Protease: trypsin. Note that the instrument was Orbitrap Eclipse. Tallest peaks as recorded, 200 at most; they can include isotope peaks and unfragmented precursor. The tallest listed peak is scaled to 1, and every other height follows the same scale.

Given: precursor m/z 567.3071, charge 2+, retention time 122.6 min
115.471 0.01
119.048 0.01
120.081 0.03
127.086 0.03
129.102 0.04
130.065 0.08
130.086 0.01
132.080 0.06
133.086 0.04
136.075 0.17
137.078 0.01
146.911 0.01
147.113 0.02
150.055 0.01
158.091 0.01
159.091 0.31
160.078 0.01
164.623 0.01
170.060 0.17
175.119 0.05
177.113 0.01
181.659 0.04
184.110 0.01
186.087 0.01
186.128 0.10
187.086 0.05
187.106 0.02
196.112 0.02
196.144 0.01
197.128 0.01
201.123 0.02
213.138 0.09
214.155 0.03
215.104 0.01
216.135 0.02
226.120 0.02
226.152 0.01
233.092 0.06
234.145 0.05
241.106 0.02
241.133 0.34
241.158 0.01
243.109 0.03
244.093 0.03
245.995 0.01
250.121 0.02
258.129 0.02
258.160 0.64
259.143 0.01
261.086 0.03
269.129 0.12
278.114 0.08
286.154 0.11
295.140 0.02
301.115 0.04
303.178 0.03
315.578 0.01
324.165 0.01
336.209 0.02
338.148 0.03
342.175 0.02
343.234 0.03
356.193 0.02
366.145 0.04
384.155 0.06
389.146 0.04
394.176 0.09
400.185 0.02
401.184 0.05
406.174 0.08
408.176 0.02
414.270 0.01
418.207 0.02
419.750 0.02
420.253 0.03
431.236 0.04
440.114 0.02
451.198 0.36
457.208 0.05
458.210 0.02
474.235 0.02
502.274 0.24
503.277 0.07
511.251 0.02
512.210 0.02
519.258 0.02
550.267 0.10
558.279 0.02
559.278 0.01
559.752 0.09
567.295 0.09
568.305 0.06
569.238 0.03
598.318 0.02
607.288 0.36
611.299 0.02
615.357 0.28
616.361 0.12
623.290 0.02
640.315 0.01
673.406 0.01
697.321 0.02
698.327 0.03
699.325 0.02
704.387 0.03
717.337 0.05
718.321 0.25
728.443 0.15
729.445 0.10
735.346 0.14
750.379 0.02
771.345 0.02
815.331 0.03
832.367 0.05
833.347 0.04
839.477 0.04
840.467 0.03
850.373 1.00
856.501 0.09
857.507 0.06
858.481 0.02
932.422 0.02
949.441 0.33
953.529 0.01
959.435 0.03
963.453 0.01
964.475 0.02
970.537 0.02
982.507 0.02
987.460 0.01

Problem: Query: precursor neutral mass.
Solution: 1132.600 Da, the result of (m/z minus 1.00728) times 2.

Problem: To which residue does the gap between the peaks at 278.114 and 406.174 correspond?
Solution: Gap of 128.060 observed, consistent with residue mass 128.059 for glutamine (Q).

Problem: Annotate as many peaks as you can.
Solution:
| m/z | ion |
|---|---|
| 175.119 | y1+ |
| 303.178 | y2+ |
| 431.236 | y3+ |
| 502.274 | y4+ |
| 615.357 | y5+ |
| 728.443 | y6+ |
| 856.501 | y7+ |
| 970.537 | y8+ |
| 278.114 | b2+ |
| 406.174 | b3+ |
| 519.258 | b4+ |
| 158.091 | y1-NH3+ |
| 286.154 | y2-NH3+ |
| 839.477 | y7-NH3+ |
| 261.086 | b2-NH3+ |
| 389.146 | b3-NH3+ |
| 250.121 | a2+ |
| 136.075 | imm Y |
| 137.078 | imm Y M+1 |
| 503.277 | y4+ M+1 |
| 616.361 | y5+ M+1 |
| 729.445 | y6+ M+1 |
| 857.507 | y7+ M+1 |

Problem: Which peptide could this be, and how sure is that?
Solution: YNQLIAQQR (near certain, 99%)
Probable second peptide in the scan: WVDQGVGC(cam)SK/2 at m/z 568.26, with y1+ 147.113, y2+ 234.145, y3+ 394.176, b3+ 401.184, y4+ 451.198, y5+ 550.267, y6+ 607.288, y7+ 735.346, y8+ 850.373, y9+ 949.441